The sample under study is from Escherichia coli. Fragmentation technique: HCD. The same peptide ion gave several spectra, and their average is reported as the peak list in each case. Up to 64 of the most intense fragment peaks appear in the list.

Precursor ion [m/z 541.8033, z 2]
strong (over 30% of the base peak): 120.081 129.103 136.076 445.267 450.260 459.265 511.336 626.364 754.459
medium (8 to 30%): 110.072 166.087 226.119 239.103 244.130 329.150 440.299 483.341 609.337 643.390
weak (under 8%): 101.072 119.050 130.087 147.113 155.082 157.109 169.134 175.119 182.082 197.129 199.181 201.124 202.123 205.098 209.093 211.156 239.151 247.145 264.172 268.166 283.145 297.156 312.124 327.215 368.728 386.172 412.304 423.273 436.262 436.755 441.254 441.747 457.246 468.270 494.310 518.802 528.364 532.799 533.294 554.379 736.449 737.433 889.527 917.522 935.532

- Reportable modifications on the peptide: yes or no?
  None to report.

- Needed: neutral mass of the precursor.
  Evaluating 2 × (m/z − 1.00728) gives 1081.592 Da.

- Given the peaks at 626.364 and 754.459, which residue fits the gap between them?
  The residue matching the gap of 128.095 is lysine (K), residue mass 128.095.

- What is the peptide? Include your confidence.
  RVALADKYF
Probability correct: 0.99

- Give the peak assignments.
  y(1) +F (166.087) | y(2) +Y (329.150) | y(3) +K (457.246) | b(3) +RVA (327.215) | b(4) +L (440.299) | b(5) +A (511.336) | b(6) +D (626.364) | b(7) +K (754.459) | b(8) +Y (917.522) | b(8)++ (459.265) | b(2)-NH3 (239.151) | b(4)-NH3 (423.273) | b(5)-NH3 (494.310) | b(6)-NH3 (609.337) | b(7)-H2O (736.449) | b(7)-NH3 (737.433) | b(7)-H2O++ (368.728) | b(8)-H2O++ (450.260) | a(4) (412.304) | a(5) (483.341) | a(8) (889.527) | precursor-H2O++ (532.799) | precursor-NH3++ (533.294) | DK internal (244.130) | imm F (120.081) | imm Y (136.076)

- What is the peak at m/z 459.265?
  m/z 459.265 represents b(8)++, namely the first 8 residues (RVALADKY), charge 2+.

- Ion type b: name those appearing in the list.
  b3, b4, b5, b6, b7 and b8.

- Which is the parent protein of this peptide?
  Small ribosomal subunit protein uS14 (rpsN, P0AG59), residues 13 to 21.